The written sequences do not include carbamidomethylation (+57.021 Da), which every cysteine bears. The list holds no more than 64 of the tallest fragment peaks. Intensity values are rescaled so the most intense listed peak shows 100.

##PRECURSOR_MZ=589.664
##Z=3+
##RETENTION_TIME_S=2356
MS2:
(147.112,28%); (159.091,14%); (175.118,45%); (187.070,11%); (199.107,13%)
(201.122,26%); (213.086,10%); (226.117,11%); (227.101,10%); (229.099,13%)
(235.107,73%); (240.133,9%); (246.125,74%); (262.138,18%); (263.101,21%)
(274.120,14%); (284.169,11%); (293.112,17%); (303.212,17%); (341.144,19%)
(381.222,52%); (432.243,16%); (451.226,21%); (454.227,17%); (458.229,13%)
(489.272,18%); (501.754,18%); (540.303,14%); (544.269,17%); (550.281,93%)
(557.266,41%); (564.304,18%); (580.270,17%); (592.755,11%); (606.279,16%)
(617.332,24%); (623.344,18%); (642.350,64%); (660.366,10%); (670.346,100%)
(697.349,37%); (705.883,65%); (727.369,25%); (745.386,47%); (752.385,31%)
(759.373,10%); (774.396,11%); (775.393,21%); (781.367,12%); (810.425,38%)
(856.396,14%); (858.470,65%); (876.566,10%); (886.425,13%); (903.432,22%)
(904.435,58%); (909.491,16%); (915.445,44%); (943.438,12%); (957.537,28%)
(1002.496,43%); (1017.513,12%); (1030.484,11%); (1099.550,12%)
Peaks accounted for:
175.118: y1+
303.212: y2+
489.272: y4+
617.332: y5+
745.386: y6+
858.470: y7+
957.537: y8+
705.883: y12++
697.349: b6+
810.425: b7+
909.491: b8+
727.369: y6-H2O+
201.122: a2+
341.144: internal-PEN
454.227: internal-PENI
Best candidate: DLKPENIVLQQGEKR, 99%
Mods: none; Theoretical neutral mass: 1765.9686 Da; Share of listed intensity explained: 29%; Backbone bonds with an ion: 9 of 14; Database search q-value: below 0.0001; Protein's organism: Mus musculus; Order not shown by the fragments: D1-K3, P4-N6, G12-E13
Likely interfering peptide: DFYELEPHK/2 at m/z 589.28, with y1+ 147.112, b2+ 263.101, y2+ 284.169, y3+ 381.222, y5+ 623.344, y6+ 752.385, y7+ 915.445

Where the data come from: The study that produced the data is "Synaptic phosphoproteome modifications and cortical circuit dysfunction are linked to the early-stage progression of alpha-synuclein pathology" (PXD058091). The sample was prepared from Mus musculus. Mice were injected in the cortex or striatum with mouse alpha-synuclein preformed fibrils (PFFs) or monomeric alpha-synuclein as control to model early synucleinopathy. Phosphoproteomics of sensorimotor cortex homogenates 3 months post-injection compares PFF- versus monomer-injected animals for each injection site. Digestion of the proteins employed trypsin. Setup: Orbitrap Fusion Lumos, HCD.